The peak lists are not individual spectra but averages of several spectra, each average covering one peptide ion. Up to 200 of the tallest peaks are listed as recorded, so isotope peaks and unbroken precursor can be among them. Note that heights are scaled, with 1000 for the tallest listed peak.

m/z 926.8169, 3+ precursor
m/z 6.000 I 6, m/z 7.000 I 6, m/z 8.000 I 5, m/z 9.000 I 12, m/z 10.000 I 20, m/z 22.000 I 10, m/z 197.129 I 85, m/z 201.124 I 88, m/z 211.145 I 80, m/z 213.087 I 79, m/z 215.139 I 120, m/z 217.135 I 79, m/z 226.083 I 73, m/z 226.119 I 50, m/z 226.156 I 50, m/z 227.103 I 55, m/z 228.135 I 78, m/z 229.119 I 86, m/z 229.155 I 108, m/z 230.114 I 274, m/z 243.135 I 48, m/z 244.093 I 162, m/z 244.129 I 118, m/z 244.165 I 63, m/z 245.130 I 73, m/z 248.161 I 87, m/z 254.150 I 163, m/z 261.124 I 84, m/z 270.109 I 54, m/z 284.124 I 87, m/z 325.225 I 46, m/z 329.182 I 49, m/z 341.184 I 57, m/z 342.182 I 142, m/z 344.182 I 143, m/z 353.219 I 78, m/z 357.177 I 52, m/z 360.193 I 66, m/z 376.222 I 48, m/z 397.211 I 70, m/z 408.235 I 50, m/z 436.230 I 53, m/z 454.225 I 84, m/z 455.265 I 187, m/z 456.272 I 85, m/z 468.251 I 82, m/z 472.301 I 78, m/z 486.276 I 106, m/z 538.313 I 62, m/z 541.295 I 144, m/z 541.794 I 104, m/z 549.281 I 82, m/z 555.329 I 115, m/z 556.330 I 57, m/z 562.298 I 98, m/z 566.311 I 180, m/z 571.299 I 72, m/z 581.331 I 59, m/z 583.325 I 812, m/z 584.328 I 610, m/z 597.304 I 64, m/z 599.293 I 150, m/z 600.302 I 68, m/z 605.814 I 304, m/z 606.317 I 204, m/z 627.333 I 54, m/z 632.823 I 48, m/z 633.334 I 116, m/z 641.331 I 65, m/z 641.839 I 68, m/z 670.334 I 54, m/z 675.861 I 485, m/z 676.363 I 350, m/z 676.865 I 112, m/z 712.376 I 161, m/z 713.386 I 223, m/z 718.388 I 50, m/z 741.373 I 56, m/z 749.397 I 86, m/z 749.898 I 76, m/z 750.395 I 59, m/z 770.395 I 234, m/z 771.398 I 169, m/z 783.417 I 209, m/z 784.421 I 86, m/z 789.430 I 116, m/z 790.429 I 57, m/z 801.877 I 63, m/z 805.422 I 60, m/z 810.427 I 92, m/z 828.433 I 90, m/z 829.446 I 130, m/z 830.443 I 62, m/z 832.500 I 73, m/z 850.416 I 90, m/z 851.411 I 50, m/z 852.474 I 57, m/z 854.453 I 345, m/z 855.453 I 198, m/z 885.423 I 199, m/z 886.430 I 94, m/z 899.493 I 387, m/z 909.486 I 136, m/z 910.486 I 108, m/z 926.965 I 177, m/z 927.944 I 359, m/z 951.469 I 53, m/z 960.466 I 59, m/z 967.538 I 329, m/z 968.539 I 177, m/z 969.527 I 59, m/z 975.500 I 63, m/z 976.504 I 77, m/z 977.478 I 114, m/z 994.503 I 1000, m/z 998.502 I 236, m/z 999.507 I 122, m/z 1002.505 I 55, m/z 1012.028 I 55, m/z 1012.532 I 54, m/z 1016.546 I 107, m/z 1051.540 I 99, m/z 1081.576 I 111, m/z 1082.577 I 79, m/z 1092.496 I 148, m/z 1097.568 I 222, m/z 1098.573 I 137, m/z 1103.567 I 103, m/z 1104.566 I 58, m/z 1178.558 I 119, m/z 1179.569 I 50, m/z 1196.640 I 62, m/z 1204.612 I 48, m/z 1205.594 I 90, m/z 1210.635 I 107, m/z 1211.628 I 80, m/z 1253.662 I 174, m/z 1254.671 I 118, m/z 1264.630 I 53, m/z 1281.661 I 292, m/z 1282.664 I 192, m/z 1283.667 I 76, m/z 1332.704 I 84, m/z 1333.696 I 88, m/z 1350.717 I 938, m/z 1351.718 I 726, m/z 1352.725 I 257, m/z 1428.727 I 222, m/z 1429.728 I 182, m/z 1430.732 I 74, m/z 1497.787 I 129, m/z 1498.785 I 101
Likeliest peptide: LGQHYLAALNEAFPGVVLDHAWQTK, probability 0.99
Modified residues: none | Theoretical neutral mass: 2777.4289 Da | Intensity explained: 56% | Bond coverage: 20 of 24 | Protein match: Formate hydrogenlyase subunit 5 (hycE, P16431) | Protein positions: 6-30 | Order not shown by the fragments: L1-H4, T24-K25
What each peak is:
- 248.16: y2
- 376.22: y3
- 562.30: y4
- 633.33: y5
- 770.40: y6
- 885.42: y7
- 998.50: y8
- 1097.57: y9
- 1196.64: y10
- 1253.66: y11
- 627.33: y11++
- 1350.72: y12
- 675.86: y12++
- 1497.79: y13
- 749.40: y13++
- 436.23: b4
- 599.29: b5
- 712.38: b6
- 783.42: b7
- 854.45: b8
- 967.54: b9
- 1081.58: b10
- 541.30: b10++
- 1210.64: b11
- 605.81: b11++
- 1281.66: b12
- 641.33: b12++
- 1428.73: b13
- 1332.70: y12-H2O
- 1333.70: y12-NH3
- 597.30: b11-NH3++
- 1264.63: b12-NH3
- 632.82: b12-NH3++
- 408.24: a4
- 571.30: a5
- 201.12: LD-CO internal
- 217.14: FP-CO internal
- 226.08: NE-H2O internal
- 228.14: LN internal
- 229.12: LD internal
- 230.11: QT internal
- 244.09: NE internal
- 245.13: FP internal
- 254.15: PGV internal
- 353.22: PGVV internal
- 357.18: LNE internal
- 581.33: PGVVLD internal
- 541.79: b10++ iso1
- 600.30: b5 iso1
- 606.32: b11++ iso1
- 641.84: b12++ iso1
- 676.36: y12++ iso1
- 676.87: y12++ iso2
- 749.90: y13++ iso1
- 750.40: y13++ iso2
- 771.40: y6 iso1
- 784.42: b7 iso1
- 855.45: b8 iso1
- 886.43: y7 iso1
- 968.54: b9 iso1
- 969.53: b9 iso2
- 999.51: y8 iso1
- 1082.58: b10 iso1
- 1098.57: y9 iso1
- 1211.63: b11 iso1
- 1254.67: y11 iso1
- 1282.66: b12 iso1
- 1283.67: b12 iso2
- 1351.72: y12 iso1
- 1352.73: y12 iso2
- 1429.73: b13 iso1
- 1430.73: b13 iso2
- 1498.79: y13 iso1

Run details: The material is from Escherichia coli. Ions fragmented via HCD.